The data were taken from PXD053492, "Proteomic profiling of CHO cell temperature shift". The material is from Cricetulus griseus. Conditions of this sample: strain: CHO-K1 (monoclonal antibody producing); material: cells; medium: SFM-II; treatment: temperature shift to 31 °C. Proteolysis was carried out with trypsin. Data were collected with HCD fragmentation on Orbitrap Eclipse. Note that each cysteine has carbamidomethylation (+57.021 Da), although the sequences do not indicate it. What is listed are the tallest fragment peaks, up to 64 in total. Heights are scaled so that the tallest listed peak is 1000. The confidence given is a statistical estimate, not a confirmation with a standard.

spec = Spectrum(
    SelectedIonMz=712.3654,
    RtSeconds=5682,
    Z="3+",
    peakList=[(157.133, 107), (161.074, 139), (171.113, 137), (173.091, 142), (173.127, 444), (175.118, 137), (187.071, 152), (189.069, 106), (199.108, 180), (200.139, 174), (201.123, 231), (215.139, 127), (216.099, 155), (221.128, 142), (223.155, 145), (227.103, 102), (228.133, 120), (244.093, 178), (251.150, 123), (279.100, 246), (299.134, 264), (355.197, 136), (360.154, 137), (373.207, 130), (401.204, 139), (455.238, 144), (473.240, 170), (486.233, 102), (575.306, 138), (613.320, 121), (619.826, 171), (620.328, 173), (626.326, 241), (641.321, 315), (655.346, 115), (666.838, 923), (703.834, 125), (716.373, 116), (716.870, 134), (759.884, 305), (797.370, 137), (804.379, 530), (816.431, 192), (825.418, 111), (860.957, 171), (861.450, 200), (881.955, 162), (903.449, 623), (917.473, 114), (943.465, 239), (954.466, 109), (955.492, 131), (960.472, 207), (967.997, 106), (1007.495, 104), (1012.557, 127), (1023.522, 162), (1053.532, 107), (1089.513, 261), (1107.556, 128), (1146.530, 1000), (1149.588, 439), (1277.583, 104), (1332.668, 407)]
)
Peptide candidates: {"SITAMLSVPQCFVRPTEAK": "90%"}
Theoretical neutral mass: 2134.0915 Da; Cleavages seen: 8 of 18; Peptide ends: one end was not made by the enzyme; Residues whose order the peaks leave open: S1-I2, P9-Q10, C11-K19
What each peak is: 173.127 a(2), 200.139 y(2)-H2O, 201.123 b(2), 355.197 b(4)-H2O, 373.207 b(4), 486.233 b(5)-H2O, 666.838 y(11) 2+, 716.373 y(12) 2+, 716.870 y(12) 2+ 13C, 759.884 y(13) 2+, 816.431 y(14) 2+, 881.955 y(15) 2+, 917.473 y(16) 2+, 967.997 y(17) 2+, 1107.556 y(9), 1332.668 y(11)